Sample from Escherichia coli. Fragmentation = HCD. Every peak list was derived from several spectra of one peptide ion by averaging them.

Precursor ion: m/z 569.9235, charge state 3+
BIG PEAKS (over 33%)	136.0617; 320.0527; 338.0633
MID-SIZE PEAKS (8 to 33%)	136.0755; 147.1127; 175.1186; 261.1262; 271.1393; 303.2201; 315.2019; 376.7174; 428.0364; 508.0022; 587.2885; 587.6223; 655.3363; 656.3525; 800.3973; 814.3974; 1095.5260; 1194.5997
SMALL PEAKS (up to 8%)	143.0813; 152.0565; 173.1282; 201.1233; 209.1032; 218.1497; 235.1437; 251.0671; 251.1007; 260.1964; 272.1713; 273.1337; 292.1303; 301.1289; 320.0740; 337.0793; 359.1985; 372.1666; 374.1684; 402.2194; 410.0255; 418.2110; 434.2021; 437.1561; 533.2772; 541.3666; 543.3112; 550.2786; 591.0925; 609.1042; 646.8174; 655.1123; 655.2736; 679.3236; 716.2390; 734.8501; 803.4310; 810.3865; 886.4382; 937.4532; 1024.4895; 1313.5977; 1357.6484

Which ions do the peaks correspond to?
y1+ 147.1127, y2+ 218.1497, y3+ 315.2019, y4+ 418.2110, y8+ 800.3973, y9+ 937.4532, y10+ 1024.4895, y11+ 1095.5260, y12+ 1194.5997, b2+ 143.0813, b3+ 271.1393, y2-NH3+ 201.1233, imm. Y 136.0755

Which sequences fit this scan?
AAQY[Phospho]VASHPGEVCPAK, probability 95%

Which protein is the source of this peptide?
Alkyl hydroperoxide reductase C (ahpC, P0AE08), residues 154 to 169.

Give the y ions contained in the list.
y1, y2, y3, y4, y8, y9, y10, y11 and y12.

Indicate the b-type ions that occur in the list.
b2 and b3.